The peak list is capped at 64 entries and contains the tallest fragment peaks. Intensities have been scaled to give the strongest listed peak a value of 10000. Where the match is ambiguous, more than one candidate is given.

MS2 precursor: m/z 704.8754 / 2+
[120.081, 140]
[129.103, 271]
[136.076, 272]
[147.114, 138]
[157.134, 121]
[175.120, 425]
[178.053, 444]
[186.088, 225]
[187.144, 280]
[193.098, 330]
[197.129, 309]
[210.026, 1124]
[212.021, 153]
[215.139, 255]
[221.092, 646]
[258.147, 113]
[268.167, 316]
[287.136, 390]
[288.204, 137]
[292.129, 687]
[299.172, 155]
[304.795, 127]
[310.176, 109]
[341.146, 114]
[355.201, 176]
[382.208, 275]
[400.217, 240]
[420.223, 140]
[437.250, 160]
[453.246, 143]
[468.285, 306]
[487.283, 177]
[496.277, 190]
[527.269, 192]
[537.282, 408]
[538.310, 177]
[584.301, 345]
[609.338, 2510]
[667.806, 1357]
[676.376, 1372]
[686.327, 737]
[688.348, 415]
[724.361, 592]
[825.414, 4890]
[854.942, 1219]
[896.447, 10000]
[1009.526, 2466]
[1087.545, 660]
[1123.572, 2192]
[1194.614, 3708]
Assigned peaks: 175.120 [y1]; 437.250 [y3]; 609.338 [y5]; 724.361 [y6]; 825.414 [y7]; 896.447 [y8]; 1009.526 [y9]; 1123.572 [y10]; 1194.614 [y11]; 215.139 [b2]; 400.217 [b4]; 420.223 [y3-NH3]; 197.129 [b2-H2O]; 268.167 [b3-H2O]; 382.208 [b4-H2O]; 496.277 [b5-NH3]; 187.144 [a2]; 186.088 [int(AN)]; 287.136 [int(TAN)]; 299.172 [int(ANL)]; 136.076 [immonium Y]
Likeliest peptide: LTANLATDATYVR (99%)
Chemical formula: C61H101N17O21; Calculated mass: 1407.7358 Da; Precursor error: +0.3 ppm; Bond coverage: 9 of 12; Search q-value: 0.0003; From protein: MDR-like ABC transporter (CHLRE_17g725200v5, A0A2K3CQM8); Observed mass: 1407.736 Da; Residues the ladder does not order: L1-T2, A9-T10, Y11-V12

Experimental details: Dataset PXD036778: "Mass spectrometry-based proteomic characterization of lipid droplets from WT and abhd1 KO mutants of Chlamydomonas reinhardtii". Sample: Chlamydomonas reinhardtii. Lipid droplets were isolated from nitrogen-starved Chlamydomonas reinhardtii wild type and two abhd1 insertional knockout mutants. Label-free proteomics compares the LD protein composition between the mutants and wild type, with three replicates each. Sample conditions: material: isolated lipid droplets; treatment: nitrogen starvation; genotype: abhd1-2 knockout. Proteins were cut into peptides with trypsin. Instrument | Q Exactive HF.